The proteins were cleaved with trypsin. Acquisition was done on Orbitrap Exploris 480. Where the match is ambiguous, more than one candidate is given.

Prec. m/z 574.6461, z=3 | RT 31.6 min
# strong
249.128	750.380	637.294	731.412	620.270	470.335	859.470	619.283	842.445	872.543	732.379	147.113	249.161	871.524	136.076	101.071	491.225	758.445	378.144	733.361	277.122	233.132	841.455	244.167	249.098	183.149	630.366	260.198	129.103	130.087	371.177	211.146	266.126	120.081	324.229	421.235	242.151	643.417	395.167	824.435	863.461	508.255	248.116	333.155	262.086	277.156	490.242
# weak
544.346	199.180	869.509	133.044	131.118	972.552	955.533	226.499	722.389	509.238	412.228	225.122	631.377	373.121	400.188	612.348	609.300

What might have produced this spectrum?
QHELEILQTC(+57.02)PLLK [0.99]

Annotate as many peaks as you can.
{"a1": 101.071, "y1-H2O": 129.103, "y1-NH3": 130.087, "imm(C(cam))": 133.044, "y1": 147.113, "internal-PL-CO": 183.149, "internal-PL": 211.146, "internal-LQ": 242.151, "b2-H2O": 248.116, "b2-NH3": 249.098, "y2": 260.198, "internal-TC(+57.02)": 262.086, "b2": 266.126, "internal-PLL": 324.229, "internal-C(+57.02)PL": 371.177, "b3-NH3": 378.144, "b3": 395.167, "y7-H2O^2": 421.235, "y4": 470.335, "b4-H2O": 490.242, "b4-NH3": 491.225, "b4": 508.255, "internal-HELE": 509.238, "a5": 609.300, "b5-H2O": 619.283, "b5-NH3": 620.270, "y5": 630.366, "b5": 637.294, "a6": 722.389, "y6": 731.412, "b6-NH3": 733.361, "b6": 750.380, "y7-H2O": 841.455, "y7-NH3": 842.445, "y7": 859.470, "b7": 863.461, "y8-NH3": 955.533, "y8": 972.552}

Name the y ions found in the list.
y1, y2, y4, y5, y6, y7 and y8.

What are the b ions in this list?
b2, b3, b4, b5, b6 and b7.

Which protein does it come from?
Protein DIA2 (DIA2, Q08496), residues 355 to 368.